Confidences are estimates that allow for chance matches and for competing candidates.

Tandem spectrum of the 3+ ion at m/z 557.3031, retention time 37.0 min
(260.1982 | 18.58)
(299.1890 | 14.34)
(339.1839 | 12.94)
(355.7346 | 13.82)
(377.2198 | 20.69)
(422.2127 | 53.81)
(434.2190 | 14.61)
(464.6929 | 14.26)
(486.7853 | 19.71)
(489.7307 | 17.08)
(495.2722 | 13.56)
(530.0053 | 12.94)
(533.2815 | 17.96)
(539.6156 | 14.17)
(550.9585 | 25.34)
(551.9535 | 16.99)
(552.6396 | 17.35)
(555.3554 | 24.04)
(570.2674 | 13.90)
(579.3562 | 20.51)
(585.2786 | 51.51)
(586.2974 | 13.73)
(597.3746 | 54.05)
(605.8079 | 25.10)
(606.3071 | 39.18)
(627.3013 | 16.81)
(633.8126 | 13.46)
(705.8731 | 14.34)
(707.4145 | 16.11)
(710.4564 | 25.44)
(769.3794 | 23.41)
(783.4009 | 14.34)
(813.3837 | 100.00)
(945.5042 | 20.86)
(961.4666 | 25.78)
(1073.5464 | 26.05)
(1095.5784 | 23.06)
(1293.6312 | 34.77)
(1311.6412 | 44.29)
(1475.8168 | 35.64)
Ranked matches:
1. (cam)-HVQYLDFLHTVIK (55%)
2. H(cam)VQYLDFLHTVIK (35%)
Organism: Mus musculus
Precursor neutral mass: 1668.887 Da
Marked peaks (best match): 813.3837 -> b6, 597.3746 -> y5, 422.2127 -> b3, 585.2786 -> b4, 1311.6412 -> b10, 1475.8168 -> y12, 1293.6312 -> b10-H2O, 1073.5464 -> b8, 710.4564 -> y6, 605.8079 -> b9++, 579.3562 -> y5-H2O, 486.7853 -> y8++, 260.1982 -> y2, 299.1890 -> y5++, 705.8731 -> b11++, 355.7346 -> y6++

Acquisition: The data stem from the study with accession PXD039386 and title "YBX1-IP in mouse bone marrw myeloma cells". Material from Mus musculus was analysed. Cell lysis, YBX1 immunoprecipitation, SDS-PAGE, in-gel reduction (DTT), alkylation (iodoacetamide) and trypsin digestion, peptide extraction with acetonitrile/formic acid; LC-MS/MS on Q Exactive HF. The digesting enzyme was trypsin. Fragmentation was carried out by CID, with Q Exactive HF as the instrument.